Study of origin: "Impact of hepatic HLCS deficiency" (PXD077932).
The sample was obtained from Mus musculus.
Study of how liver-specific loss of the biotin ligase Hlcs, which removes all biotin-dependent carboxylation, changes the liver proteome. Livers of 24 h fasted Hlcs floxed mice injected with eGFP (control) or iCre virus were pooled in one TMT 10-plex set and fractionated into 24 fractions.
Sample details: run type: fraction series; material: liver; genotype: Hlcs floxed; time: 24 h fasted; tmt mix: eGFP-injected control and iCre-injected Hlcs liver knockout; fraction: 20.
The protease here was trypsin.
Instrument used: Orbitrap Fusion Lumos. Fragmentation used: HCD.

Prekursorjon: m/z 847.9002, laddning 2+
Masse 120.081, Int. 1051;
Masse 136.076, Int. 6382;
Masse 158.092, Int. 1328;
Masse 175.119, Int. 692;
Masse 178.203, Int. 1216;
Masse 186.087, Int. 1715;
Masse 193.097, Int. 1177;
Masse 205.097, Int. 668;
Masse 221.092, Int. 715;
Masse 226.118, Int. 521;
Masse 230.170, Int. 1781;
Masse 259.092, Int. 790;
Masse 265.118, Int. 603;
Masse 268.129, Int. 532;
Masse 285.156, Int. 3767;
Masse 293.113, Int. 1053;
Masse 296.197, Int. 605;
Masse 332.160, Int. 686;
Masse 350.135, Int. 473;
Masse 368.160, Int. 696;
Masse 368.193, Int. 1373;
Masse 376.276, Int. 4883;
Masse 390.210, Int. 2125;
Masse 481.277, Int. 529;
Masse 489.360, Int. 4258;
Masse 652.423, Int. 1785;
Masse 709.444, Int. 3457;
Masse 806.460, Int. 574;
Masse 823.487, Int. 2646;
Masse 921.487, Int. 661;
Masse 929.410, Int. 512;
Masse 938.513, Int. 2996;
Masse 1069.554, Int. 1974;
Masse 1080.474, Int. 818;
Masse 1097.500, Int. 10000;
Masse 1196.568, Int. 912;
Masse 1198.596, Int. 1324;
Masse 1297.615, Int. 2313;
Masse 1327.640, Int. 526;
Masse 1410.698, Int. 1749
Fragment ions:
- y1, 376.276
- y2, 489.360
- y3, 652.423
- y4, 709.444
- y5, 823.487
- y6, 938.513
- y7, 1069.554
- y8, 1198.596
- y9, 1327.640
- b2, 205.097
- b3, 368.160
- y5-NH3, 806.460
- y6-NH3, 921.487
- int GY-CO, 193.097
- int GY, 221.092
- int EE, 259.092
- int YE-CO, 265.118
- int YE, 293.113
- int GYE, 350.135
- imm(F), 120.081
- imm(Y), 136.076
- cleaved tag, 230.170
Top hit: FGYEEMDNGYLK(tmt) - confident, 99%
Elemental formula: C74[13C]4H112N15[15N]O24S
Precursor mass error: -0.1 ppm
Cleavages seen: 10 of 11
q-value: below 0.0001
Observed mass: 1693.786 Da